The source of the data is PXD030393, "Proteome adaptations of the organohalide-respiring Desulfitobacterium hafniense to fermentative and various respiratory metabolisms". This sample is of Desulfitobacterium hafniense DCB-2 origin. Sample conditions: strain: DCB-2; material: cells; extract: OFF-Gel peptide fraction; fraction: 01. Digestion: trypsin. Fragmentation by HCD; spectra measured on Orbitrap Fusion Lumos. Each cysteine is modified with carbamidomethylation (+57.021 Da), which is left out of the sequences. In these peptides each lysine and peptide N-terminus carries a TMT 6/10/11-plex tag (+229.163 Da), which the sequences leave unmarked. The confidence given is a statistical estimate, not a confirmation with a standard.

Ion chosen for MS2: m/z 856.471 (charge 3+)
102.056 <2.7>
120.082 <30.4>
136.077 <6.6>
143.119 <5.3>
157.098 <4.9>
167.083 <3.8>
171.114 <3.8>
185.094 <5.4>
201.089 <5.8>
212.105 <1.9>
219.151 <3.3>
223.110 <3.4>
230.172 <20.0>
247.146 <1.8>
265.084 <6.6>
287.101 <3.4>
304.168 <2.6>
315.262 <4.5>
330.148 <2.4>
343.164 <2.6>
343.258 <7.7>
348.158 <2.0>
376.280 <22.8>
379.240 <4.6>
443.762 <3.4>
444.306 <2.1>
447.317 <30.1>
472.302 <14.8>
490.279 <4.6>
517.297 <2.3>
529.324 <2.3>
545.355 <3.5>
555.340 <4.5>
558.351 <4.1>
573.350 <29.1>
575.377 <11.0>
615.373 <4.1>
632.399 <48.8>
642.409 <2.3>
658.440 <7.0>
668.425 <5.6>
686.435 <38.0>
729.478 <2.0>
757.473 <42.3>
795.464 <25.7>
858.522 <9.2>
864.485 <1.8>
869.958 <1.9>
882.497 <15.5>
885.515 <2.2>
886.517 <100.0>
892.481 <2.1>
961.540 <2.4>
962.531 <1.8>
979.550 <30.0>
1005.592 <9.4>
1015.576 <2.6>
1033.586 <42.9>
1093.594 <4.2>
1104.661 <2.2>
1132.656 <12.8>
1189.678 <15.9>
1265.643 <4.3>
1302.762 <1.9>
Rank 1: IETIAEFVGLGDNPSYGQAK - very strong
PTMs: only the fixed ones; Formula: C110[13C]8H185N25[15N]2O36; Theoretical neutral mass: 2566.3685 Da; Source protein: ATP synthase gamma chain (atpG, B8FZ35); Position in protein: 128-147; Organism: Desulfitobacterium hafniense; Measured neutral mass: 2566.391 Da
Interpreted peaks:
mz,ion
102.056,imm E
120.082,imm F
136.077,imm Y
143.119,int(GL-28)
157.098,int(VG)
167.083,int(PS-18)
171.114,int(GL)
185.094,int(PS)
201.089,int(AE)
212.105,int(NP)
219.151,int(FV-28)
230.172,intact tag
247.146,int(FV)
287.101,int(GDN)
304.168,int(FVG)
315.262,a1
330.148,int(AEF-18)
343.164,int(GLGD)
343.258,b1
348.158,int(AEF)
376.280,y1
444.306,a2
447.317,y2
472.302,b2
490.279,y7(2+)
545.355,a3
555.340,b3-18
558.351,y3-17
573.350,b3
575.377,y3
615.373,y4-17
632.399,y4
658.440,a4
668.425,b4-18
686.435,b4
729.478,a5
757.473,b5
795.464,y5
858.522,a6
864.485,y6-18
882.497,y6
886.517,b6
961.540,y7-18
962.531,y7-17
979.550,y7
1005.592,a7
1015.576,b7-18
1033.586,b7
1093.594,y8
1104.661,a8
1132.656,b8
1189.678,b9
1265.643,y10
1302.762,b10